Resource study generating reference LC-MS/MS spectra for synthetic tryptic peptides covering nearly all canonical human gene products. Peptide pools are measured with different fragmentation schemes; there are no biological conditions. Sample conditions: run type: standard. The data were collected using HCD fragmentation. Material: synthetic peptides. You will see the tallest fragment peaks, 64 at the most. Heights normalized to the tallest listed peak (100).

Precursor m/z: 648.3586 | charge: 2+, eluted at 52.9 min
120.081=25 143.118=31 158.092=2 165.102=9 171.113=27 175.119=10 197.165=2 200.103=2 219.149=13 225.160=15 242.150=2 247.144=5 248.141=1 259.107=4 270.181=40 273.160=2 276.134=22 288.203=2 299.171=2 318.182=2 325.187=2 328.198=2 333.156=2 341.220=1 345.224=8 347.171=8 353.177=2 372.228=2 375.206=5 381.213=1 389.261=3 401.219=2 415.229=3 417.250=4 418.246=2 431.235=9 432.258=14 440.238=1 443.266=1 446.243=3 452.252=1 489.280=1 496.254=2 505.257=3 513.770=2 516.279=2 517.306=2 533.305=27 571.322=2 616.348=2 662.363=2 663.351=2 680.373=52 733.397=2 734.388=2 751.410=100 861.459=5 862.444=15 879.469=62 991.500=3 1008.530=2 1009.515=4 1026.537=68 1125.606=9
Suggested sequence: GLVFQAFTSGLR, 0.99
Mods: none
Calculated monoisotopic mass: 1294.7034 Da
Explained intensity: 90%
Bond coverage: 10 of 11
Measured neutral mass: 1294.703 Da
Residues the ladder does not order: G1-L2
Interpreted peaks:
175.119	y1
288.203	y2
345.224	y3
432.258	y4
533.305	y5
680.373	y6
751.410	y7
879.469	y8
440.238	y8^2
1026.537	y9
513.770	y9^2
1125.606	y10
171.113	b2
270.181	b3
417.250	b4
616.348	b6
158.092	y1-17
328.198	y3-17
415.229	y4-17
516.279	y5-17
662.363	y6-18
663.351	y6-17
733.397	y7-18
734.388	y7-17
861.459	y8-18
862.444	y8-17
431.235	y8-18^2
1009.515	y9-17
505.257	y9-17^2
143.118	a2
200.103	int QA
219.149	int VF-28
247.144	int VF
248.141	int FQ-28
276.134	int FQ
347.171	int FQA
375.206	int VFQ
446.243	int VFQA
120.081	imm F